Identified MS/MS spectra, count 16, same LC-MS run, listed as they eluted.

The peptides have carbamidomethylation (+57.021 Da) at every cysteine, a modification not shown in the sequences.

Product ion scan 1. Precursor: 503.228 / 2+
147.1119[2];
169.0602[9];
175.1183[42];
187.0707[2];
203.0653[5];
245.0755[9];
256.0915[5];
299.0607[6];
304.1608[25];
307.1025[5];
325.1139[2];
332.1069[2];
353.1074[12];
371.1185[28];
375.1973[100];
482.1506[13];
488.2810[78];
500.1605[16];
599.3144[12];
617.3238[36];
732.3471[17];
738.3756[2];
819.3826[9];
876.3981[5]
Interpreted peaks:
169.06	b2-H2O
175.12	y1
187.07	b2
203.07	int(SD)
245.08	int(DE)
256.09	b3-H2O
304.16	y2
332.11	int(SDE)
371.12	b4-H2O
375.20	y3
488.28	y4
500.16	b5-H2O
599.31	y5-H2O
617.32	y5
732.35	y6
819.38	y7
876.40	y8
Candidate: EGSDELAER (confidence 0.99)
Bond coverage: 8 of 8

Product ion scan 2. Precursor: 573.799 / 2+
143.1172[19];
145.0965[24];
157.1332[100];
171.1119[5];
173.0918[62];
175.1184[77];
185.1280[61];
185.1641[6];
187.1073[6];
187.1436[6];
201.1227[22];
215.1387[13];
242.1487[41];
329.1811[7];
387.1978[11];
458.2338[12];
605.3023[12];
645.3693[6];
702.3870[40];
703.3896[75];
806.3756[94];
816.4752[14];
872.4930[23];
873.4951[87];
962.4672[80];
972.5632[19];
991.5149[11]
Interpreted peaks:
143.12	int(IG-CO)
157.13	a2
171.11	int(IG)
175.12	y1
185.13	b2
187.11	int(VS)
242.15	b3
387.20	y3
458.23	y4
605.30	y5
806.38	y7
962.47	y9
Candidate: AIGVSNFAPDR (confidence 0.99)
Bond coverage: 7 of 10

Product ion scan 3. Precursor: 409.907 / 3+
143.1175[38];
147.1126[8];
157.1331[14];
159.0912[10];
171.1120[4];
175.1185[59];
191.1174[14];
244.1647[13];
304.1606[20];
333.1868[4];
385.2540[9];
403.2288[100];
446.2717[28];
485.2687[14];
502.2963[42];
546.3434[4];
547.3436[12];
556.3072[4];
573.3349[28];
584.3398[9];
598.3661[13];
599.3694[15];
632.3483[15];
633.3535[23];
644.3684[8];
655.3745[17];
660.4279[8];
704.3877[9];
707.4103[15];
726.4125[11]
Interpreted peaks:
143.12	a2
171.11	b2
175.12	y1
304.16	y2
403.23	y3
485.27	b5
502.30	y4
556.31	y5-NH3
573.33	y5
584.34	b6
644.37	y6
655.37	b7
726.41	b8
Candidate: GIDKAVAAVVER (confidence 0.99)
Bond coverage: 8 of 11

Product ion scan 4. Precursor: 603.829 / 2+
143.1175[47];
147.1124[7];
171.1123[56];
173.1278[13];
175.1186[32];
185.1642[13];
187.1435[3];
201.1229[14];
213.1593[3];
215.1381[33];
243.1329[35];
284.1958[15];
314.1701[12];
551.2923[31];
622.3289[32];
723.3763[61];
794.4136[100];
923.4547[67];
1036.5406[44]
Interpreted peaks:
143.12	a2
171.11	b2
175.12	y1
185.16	int(VL-CO)
213.16	int(VL)
215.14	int(LE-CO)
243.13	int(LE)
284.20	b3
314.17	int(LEA)
551.29	y4
622.33	y5
723.38	y6
794.41	y7
923.45	y8
1036.54	y9
Candidate: AVLEATAFQTR (confidence 0.99)
Bond coverage: 7 of 10

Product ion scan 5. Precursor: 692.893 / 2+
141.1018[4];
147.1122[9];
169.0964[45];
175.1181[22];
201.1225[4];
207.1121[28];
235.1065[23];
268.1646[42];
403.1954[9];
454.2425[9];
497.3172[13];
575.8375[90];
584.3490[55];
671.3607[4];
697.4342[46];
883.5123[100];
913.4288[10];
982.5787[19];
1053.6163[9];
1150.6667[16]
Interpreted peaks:
141.10	int(AP-CO)
147.11	y1
169.10	int(AP)
201.12	int(IS)
207.11	a2
235.11	b2
268.16	int(PAV)
403.20	b4
454.24	int(PAVW)
497.32	y4
575.84	y10²⁺
584.35	y5
697.43	y6
883.51	y7
982.58	y8
1053.62	y9
1150.67	y10
Candidate: YAPAVWISPRPK (confidence 0.99)
Bond coverage: 8 of 11

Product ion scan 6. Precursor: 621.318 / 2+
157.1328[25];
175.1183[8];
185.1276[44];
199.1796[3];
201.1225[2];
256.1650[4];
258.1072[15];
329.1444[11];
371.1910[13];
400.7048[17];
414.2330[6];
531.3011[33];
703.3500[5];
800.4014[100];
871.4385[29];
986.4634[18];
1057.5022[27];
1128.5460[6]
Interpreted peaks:
157.13	a2
175.12	y1
185.13	b2
256.17	b3
258.11	int(AAD)
329.14	int(AADA)
371.19	b4
400.70	y7²⁺
531.30	y4
703.35	y6
800.40	y7
871.44	y8
986.46	y9
1057.50	y10
1128.55	y11
Candidate: LAADAPGDWGLR (confidence 0.99)
Bond coverage: 8 of 11

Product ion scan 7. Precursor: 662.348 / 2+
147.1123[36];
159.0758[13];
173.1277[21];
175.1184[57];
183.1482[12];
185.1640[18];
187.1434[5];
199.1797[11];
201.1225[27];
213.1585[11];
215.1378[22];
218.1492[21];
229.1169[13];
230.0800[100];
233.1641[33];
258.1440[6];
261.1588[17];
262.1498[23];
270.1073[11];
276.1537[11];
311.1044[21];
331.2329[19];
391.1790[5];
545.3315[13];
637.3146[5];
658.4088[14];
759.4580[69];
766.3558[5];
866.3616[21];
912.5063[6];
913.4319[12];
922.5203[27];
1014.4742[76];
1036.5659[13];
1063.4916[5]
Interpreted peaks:
147.11	y1
159.08	b2
201.12	y2-NH3
218.15	y2
270.11	b3-H2O
331.23	y3
545.33	y5
658.41	y6
759.46	y7
922.52	y8
1036.57	y9
Candidate: ASENYTLDVLAK (confidence 0.90)
Bond coverage: 9 of 11

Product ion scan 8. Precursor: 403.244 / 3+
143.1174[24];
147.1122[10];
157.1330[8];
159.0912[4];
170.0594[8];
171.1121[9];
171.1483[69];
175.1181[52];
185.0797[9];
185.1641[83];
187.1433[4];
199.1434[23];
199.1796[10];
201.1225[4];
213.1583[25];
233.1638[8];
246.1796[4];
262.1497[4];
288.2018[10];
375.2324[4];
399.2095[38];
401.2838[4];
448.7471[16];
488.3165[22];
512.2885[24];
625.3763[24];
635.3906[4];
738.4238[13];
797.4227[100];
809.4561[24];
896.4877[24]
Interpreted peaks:
171.15	a2
175.12	y1
185.16	int(VI-CO)
199.14	b2
213.16	int(VI)
262.15	y2
399.21	y3
448.75	y8²⁺
512.29	y4
625.38	y5
797.42	y7
896.49	y8
Candidate: VVIVGDILHSR (confidence 0.99)
Bond coverage: 8 of 10

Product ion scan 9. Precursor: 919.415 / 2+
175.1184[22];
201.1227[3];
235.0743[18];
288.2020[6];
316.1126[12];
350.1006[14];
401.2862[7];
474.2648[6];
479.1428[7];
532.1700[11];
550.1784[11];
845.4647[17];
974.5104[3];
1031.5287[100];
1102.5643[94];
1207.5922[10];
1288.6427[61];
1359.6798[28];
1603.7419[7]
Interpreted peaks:
175.12	y1
235.07	b2
288.20	y2
316.11	int(DEA)
350.10	b3
401.29	y3
479.14	b4
532.17	b5-H2O
550.18	b5
845.46	y7
974.51	y8
1031.53	y9
1102.56	y10
1288.64	y11
1359.68	y12
1603.74	y14
Candidate: SM(ox)DEAWAGENCGLLLR (confidence 0.99)
Bond coverage: 11 of 15

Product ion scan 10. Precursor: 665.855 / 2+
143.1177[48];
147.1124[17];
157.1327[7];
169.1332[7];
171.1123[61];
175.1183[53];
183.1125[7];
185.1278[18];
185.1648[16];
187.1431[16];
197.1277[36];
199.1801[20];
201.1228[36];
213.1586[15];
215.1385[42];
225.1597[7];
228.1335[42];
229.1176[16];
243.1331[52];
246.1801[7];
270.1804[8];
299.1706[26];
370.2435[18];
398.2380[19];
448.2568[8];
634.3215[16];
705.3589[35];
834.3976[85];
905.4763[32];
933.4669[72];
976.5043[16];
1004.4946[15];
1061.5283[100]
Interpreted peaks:
143.12	a2
147.11	y1
171.11	b2
185.16	int(LV-CO)
201.12	int(VE-CO)
213.16	int(LV)
228.13	int(VGA)
229.12	int(VE)
246.18	y2
270.18	b3
370.24	a5
398.24	b5
448.26	y4
634.32	y6
705.36	y7
834.40	y8
933.47	y9
1061.53	y11
Candidate: GLVGAVEAADAMVK (confidence 0.99)
Bond coverage: 9 of 13

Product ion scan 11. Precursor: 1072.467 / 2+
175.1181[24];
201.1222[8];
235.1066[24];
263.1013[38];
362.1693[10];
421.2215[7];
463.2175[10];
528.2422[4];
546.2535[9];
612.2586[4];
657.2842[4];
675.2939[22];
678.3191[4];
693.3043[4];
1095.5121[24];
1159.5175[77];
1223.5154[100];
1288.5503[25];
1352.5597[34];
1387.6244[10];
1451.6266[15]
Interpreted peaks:
175.12	y1
201.12	int(VT)
235.11	a2
263.10	b2
362.17	b3
421.22	y3
463.22	b4
546.25	b5-H2O
612.26	y10²⁺
675.29	b6-H2O
678.32	y6
693.30	b6
1159.52	y10-CH4SO
1223.52	y10
1288.55	y11-CH4SO
1352.56	y11
1387.62	y12-CH4SO
1451.63	y12
Candidate: DFVTTEVEPM(ox)WDAADVM(ox)R (confidence 0.98)
Bond coverage: 9 of 17

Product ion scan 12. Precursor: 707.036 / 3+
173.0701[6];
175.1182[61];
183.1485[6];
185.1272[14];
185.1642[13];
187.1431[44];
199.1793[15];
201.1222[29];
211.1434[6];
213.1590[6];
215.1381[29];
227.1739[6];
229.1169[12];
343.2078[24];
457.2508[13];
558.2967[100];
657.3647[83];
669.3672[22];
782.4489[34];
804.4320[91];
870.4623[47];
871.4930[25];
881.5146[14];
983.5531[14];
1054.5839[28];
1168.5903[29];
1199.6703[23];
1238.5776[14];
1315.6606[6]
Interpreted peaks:
175.12	y1
185.16	int(IV-CO)
201.12	int(VT)
213.16	int(IV)
343.21	y3
457.25	y4
558.30	y5
657.36	y6
669.37	b6
782.45	b7
804.43	y7
881.51	b8
1168.59	b11
1238.58	y11
1315.66	b12
Candidate: IGDRVQIVGDDFFVTNPAR (confidence 0.99)
Bond coverage: 10 of 18

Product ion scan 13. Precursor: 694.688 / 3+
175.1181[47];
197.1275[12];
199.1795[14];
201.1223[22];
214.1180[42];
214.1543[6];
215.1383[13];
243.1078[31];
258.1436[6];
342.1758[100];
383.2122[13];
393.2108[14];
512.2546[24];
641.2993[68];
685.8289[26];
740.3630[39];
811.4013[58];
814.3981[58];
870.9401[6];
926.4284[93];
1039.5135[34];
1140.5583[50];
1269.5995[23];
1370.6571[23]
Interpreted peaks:
175.12	y1
197.13	int(LT-H2O)
201.12	int(SL)
214.12	b2
215.14	int(LT)
243.11	int(NQ)
258.14	int(IGS)
342.18	b3
383.21	y3
512.25	y4
641.30	y5
685.83	y12²⁺
740.36	y6
811.40	y7
814.40	y15²⁺
870.94	y16²⁺
926.43	y8
1039.51	y9
1140.56	y10
1269.60	y11
1370.66	y12
Candidate: VNQIGSLTETLDAVEEAHR (confidence 0.99)
Bond coverage: 14 of 18

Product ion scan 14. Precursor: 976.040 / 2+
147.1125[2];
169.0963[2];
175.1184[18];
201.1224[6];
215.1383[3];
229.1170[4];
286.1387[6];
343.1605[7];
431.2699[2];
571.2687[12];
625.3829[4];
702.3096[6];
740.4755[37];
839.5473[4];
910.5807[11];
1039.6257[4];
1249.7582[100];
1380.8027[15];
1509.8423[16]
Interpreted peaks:
175.12	y1
201.12	int(DL-CO)
229.12	int(DL)
286.14	b3
343.16	b4
431.27	y3
571.27	b6
625.38	y11²⁺
702.31	b7
740.48	y6
839.55	y7
910.58	y8
1039.63	y9
1249.76	y11
1380.80	y12
1509.84	y13
Candidate: GDLGVEMPLEAVPLVQKR (confidence 0.99)
Bond coverage: 11 of 17

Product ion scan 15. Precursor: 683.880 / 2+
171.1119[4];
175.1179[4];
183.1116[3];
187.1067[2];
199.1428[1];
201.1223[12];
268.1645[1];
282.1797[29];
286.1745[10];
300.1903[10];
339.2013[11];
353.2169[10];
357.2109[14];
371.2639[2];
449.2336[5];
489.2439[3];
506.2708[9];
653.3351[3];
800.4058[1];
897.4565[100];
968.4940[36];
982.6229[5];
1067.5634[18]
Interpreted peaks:
171.11	int(VA)
175.12	y1
183.11	b2-H2O
187.11	int(SV)
199.14	int(VV)
201.12	b2
268.16	int(VAP)
282.18	b3-H2O
286.17	int(SVV)
300.19	b3
357.21	int(SVVA)
449.23	y7²⁺
489.24	y4-NH3
506.27	y4
653.34	y5
800.41	y6
897.46	y7
968.49	y8
1067.56	y9
Candidate: ISVVAPFFPYAR (confidence 0.99)
Bond coverage: 8 of 11

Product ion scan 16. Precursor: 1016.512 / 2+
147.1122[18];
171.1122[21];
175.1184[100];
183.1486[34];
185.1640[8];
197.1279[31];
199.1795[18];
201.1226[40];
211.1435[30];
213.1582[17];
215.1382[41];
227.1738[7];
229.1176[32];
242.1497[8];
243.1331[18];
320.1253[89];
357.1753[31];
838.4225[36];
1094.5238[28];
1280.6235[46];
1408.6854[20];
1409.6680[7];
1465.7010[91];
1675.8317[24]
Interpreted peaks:
171.11	b2
175.12	y1
183.15	int(PL-CO)
201.12	int(SI)
211.14	int(PL)
229.12	int(ID)
242.15	b3
357.18	b4
838.42	y16²⁺
1280.62	y11
1408.69	y13
1465.70	y14
1675.83	y16
Candidate: IGADPLGGASIDYWAAIGER (confidence 0.90)
Bond coverage: 7 of 19

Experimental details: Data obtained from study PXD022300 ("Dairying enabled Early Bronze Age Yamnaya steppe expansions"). Ancient dental calculus from individuals of the western Eurasian steppe, from the Eneolithic to the Late Bronze Age, was analysed by shotgun palaeoproteomics. The aim was to detect dietary milk proteins and their animal source, and to test whether dairying began at the start of the Early Bronze Age. Each run is one individual's calculus extract. Conditions of this sample: organism: Homo sapiens; material: dental calculus (ancient). For digestion, trypsin was used. Measurements were performed with Q Exactive HF as the instrument.